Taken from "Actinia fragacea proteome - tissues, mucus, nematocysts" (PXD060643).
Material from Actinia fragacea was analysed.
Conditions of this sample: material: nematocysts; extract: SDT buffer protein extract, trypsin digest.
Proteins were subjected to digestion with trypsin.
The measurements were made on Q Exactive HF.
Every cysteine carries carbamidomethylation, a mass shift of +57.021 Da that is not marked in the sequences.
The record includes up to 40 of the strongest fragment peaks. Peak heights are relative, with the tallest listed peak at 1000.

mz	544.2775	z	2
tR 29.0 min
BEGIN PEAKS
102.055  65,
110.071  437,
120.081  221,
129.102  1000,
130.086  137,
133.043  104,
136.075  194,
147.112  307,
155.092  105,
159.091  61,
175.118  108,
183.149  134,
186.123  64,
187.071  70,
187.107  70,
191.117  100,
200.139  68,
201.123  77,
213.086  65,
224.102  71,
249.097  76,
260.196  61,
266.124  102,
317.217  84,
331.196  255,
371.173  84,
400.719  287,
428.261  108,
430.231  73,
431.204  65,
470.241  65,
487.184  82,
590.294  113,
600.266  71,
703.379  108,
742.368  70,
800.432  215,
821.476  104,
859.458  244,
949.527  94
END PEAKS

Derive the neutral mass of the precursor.
1086.540 Da [(m/z − 1.00728) × 2].

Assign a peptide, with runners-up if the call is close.
1) EGTPLCVPSK 99%

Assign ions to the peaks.
129.102: y1-H2O
147.112: y1
400.719: y7^2+
331.196: y3
800.432: y7
130.086: y1-NH3
590.294: y5
703.379: y6
133.043: imm. C(cam)
371.173: PLC internal
187.071: b2
102.055: a1
470.241: PLCV internal

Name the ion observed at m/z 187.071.
m/z 187.071 is identified as b2, representing the first 2 residues (EG), charge 1+.

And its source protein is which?
Eukaryotic translation initiation factor 5B (LOC116289576, A0A6P8HIH8, Actinia tenebrosa), residues 1081 to 1090.

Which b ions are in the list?
b2.